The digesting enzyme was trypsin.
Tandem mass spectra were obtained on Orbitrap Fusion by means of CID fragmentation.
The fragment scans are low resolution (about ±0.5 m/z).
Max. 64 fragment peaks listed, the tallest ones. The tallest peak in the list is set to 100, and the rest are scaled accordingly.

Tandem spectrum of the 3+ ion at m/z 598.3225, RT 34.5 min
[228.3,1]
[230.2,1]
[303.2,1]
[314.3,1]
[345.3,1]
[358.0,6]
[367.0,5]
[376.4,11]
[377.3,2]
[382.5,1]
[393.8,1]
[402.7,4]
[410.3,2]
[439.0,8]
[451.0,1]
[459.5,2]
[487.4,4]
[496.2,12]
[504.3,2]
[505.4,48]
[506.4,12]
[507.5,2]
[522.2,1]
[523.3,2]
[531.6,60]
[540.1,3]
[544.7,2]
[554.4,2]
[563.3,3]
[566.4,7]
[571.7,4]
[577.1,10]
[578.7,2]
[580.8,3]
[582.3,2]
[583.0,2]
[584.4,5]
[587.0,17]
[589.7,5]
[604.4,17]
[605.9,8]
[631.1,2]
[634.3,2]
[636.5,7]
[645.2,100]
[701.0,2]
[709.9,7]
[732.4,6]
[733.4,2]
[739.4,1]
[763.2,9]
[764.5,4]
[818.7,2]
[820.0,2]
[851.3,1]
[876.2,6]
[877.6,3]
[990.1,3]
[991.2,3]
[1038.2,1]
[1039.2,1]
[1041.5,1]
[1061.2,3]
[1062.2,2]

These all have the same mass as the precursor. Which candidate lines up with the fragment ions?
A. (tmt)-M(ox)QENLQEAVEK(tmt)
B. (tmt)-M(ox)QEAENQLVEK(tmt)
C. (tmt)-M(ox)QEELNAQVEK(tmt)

Candidate C. Tally of matched b and y ions: 8 for A, 7 for B and 13 for C.

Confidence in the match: confident
Labelled peaks:
645.2  y9²⁺ or b9²⁺
531.6  b7²⁺
505.4  y2
604.4  y3
506.4  y2 13C
496.2  b6²⁺
376.4  y1
763.2  b4
439.0  b5²⁺
732.4  y4
367.0  y4²⁺
733.4  y4 13C